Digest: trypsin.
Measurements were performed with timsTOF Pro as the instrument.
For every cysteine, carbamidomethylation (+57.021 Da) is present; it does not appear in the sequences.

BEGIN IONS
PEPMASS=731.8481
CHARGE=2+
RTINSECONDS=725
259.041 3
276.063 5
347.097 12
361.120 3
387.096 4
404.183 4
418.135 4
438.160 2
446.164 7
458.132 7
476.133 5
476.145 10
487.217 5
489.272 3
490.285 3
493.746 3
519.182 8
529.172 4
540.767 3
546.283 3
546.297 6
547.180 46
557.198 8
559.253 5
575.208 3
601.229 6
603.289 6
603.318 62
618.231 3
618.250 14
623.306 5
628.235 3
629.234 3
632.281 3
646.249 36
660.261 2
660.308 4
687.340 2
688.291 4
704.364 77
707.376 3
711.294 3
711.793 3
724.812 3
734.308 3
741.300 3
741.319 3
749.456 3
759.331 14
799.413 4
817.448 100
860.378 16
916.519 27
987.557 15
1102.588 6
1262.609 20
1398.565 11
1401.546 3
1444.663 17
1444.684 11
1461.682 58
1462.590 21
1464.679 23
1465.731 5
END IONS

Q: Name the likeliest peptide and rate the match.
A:
1. AECDAVLTGGNTVR (0.99)

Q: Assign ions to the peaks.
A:
* 817.448 = y8
* 704.364 = y7
* 603.318 = y6
* 547.180 = b5
* 646.249 = b6
* 916.519 = y9
* 1262.609 = y12
* 860.378 = b8
* 987.557 = y10
* 759.331 = b7
* 618.250 = a6
* 476.145 = b4
* 519.182 = a5
* 458.132 = b4-H2O
* 1102.588 = y11
* 546.297 = y5
* 276.063 = CD internal
* 529.172 = b5-H2O
* 489.272 = y4
* 741.319 = b7-H2O
* 628.235 = b6-H2O
* 361.120 = b3
* 687.340 = y7-NH3

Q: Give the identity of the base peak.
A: It is y8 at m/z 817.448: the last 8 residues (LTGGNTVR), charge 1+.